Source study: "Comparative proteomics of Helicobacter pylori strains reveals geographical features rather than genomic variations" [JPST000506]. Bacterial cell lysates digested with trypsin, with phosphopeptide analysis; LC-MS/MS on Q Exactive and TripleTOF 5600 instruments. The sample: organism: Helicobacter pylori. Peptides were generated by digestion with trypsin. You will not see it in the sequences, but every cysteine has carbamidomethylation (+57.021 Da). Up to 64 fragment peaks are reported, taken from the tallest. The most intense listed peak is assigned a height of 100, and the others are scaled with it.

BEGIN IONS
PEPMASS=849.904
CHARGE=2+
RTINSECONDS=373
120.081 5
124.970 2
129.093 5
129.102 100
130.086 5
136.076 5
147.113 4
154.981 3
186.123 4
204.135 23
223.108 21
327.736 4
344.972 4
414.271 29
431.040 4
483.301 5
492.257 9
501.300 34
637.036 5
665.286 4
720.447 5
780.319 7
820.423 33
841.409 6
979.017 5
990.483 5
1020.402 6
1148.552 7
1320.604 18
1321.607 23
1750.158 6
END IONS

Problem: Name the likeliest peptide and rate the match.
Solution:
- SYKGDNDVGFDSPLGK, 99%

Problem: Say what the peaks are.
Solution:
120.081	imm(F)
129.102	y1-18
130.086	y1-17
136.076	imm(Y)
147.113	y1
186.123	y2-18
204.135	y2
223.108	a2
414.271	y4
483.301	y5-18
501.300	y5
665.286	b6
780.319	b7
820.423	y8
1148.552	y11
1320.604	y13
1321.607	y13 M+1

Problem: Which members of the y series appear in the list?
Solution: y1, y2, y4, y5, y8, y11 and y13.

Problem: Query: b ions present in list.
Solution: b6 and b7.